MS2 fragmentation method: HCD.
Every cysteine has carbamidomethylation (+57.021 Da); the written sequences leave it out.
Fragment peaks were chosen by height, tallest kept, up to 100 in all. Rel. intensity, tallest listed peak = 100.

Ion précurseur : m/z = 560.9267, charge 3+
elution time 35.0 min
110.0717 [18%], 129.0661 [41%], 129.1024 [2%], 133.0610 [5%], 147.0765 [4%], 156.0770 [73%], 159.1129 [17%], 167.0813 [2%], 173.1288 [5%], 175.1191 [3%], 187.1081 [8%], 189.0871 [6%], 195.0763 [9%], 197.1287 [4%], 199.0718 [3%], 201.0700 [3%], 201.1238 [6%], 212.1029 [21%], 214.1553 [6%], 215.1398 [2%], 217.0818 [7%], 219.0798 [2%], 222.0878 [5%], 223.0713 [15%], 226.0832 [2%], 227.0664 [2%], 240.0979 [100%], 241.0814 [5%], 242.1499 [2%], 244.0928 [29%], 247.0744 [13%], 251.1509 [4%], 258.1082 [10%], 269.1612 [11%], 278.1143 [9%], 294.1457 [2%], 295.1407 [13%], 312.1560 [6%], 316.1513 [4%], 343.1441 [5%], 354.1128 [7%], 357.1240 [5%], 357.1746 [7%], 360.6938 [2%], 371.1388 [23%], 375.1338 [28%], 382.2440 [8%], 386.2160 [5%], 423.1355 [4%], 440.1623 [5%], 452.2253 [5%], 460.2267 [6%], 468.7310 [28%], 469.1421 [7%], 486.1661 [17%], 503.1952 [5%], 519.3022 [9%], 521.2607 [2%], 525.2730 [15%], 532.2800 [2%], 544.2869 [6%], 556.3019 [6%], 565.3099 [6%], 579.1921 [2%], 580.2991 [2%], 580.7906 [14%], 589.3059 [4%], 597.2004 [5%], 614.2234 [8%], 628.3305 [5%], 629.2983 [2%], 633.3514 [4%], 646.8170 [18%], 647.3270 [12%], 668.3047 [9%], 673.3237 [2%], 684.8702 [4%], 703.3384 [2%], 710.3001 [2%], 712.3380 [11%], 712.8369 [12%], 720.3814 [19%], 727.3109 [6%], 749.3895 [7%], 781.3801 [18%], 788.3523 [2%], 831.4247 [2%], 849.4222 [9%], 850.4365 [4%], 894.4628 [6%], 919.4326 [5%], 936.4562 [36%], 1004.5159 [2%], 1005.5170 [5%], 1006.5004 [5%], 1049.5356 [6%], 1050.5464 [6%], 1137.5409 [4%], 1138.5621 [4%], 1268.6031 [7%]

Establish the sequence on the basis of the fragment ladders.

In neutral form, the 3+ precursor at m/z 560.9267 has a mass of 1679.758 Da.

For the y series, read from the C-terminus and start from water plus a proton (19.018):
y1 156.0770: +137.0592 = H
y2 269.1612: +113.0842 = L/I
y3 382.2440: +113.0828 = L/I
y4 519.3022: +137.0582 = H
y5 633.3514: +114.0492 = N
y6 720.3814: +87.0300 = S
y7 849.4222: +129.0408 = E
y8 936.4562: +87.0340 = S
y9 1049.5356: +113.0794 = L/I
Step from the final y ion to the whole peptide (MH+): 631.23 = a stretch of undetermined residues

From these steps alone: [gap 631.23]LSESNHLLH. I and L are not distinguished.

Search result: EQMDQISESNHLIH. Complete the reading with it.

Gap 631.23 -> EQMDQ (631.227)
Whole peptide: calculated 1679.757 Da, measured 1679.758.

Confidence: confident, 99%
Annotated peaks: imm H 110.0717, y1 156.0770, IS-CO internal 173.1288, SE-CO internal 189.0871, SE-H2O internal 199.0718, IS internal 201.1238, QI-CO internal 214.1553, SE internal 217.0818, MD-CO internal 219.0798, b2-H2O 240.0979, b2-NH3 241.0814, QI internal 242.1499, DQ internal 244.0928, MD internal 247.0744, y2-H2O 251.1509, b2 258.1082, y2 269.1612, DQI internal 357.1746, y6++ 360.6938, b3-H2O 371.1388, QMD internal 375.1338, y3 382.2440, SNHL internal 452.2253, y8++ 468.7310, b4-H2O 486.1661, QMDQ internal 503.1952, y4 519.3022, y9++ 525.2730, y10-H2O++ 580.2991, y10-NH3++ 580.7906, y10++ 589.3059, b5-H2O 614.2234, y5 633.3514, y11++ 646.8170, y12++ 712.3380, y12++ iso1 712.8369, y6 720.3814, b6-H2O 727.3109, y7 849.4222, y8-NH3 919.4326, y8 936.4562, y9 1049.5356, y9 iso1 1050.5464